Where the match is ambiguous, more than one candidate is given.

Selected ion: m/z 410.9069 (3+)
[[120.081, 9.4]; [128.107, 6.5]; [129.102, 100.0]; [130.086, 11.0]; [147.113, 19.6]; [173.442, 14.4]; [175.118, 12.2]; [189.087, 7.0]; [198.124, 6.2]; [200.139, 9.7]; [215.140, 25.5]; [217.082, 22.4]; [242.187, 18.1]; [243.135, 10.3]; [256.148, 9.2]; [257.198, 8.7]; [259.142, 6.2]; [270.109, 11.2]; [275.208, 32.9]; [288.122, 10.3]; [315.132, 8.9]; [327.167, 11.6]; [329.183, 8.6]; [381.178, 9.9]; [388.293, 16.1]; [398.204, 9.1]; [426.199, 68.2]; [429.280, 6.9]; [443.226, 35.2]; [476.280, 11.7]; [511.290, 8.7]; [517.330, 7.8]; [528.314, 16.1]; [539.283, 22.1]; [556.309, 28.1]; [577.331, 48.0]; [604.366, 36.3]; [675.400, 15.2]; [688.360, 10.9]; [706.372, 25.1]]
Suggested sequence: KAENIASEIKK
Confidence in the match: very high
PTMs: none
Formula: C53H95N15O18
Monoisotopic mass: 1229.6980 Da
Intensity explained: 73%
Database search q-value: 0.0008
Source protein: HipA domain protein (HMPREF0397_1250, D5RDG5)
Protein positions: 357-367
Observed mass: 1229.699 Da
Order not shown by the fragments: K1-A2
Labelled peaks:
[[120.081, 9.4] = unknown; [128.107, 6.5] = unknown; [129.102, 100.0] = y1-18; [130.086, 11.0] = y1-17; [147.113, 19.6] = y1; [173.442, 14.4] = unknown; [175.118, 12.2] = unknown; [189.087, 7.0] = internal SE-28; [198.124, 6.2] = unknown; [200.139, 9.7] = b2; [215.140, 25.5] = internal EI-28; [217.082, 22.4] = internal SE; [242.187, 18.1] = internal IK; [243.135, 10.3] = internal EI; [256.148, 9.2] = unknown; [257.198, 8.7] = y2-18; [259.142, 6.2] = unknown; [270.109, 11.2] = internal ASE-18; [275.208, 32.9] = y2; [288.122, 10.3] = internal ASE; [315.132, 8.9] = internal AEN; [327.167, 11.6] = unknown; [329.183, 8.6] = b3; [381.178, 9.9] = unknown; [388.293, 16.1] = y3; [398.204, 9.1] = unknown; [426.199, 68.2] = b4-17; [429.280, 6.9] = unknown; [443.226, 35.2] = b4; [476.280, 11.7] = unknown; [511.290, 8.7] = unknown; [517.330, 7.8] = y4; [528.314, 16.1] = a5; [539.283, 22.1] = b5-17; [556.309, 28.1] = b5; [577.331, 48.0] = unknown; [604.366, 36.3] = y5; [675.400, 15.2] = y6; [688.360, 10.9] = unknown; [706.372, 25.1] = unknown]

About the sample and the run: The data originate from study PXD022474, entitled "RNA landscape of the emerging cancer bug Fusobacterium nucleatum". The specimen is from Fusobacterium nucleatum subsp. nucleatum ATCC 23726. Recorded for this sample: strain: ATCC 23726. The proteins underwent trypsin digestion. MS/MS on Orbitrap Fusion, fragmentation by HCD.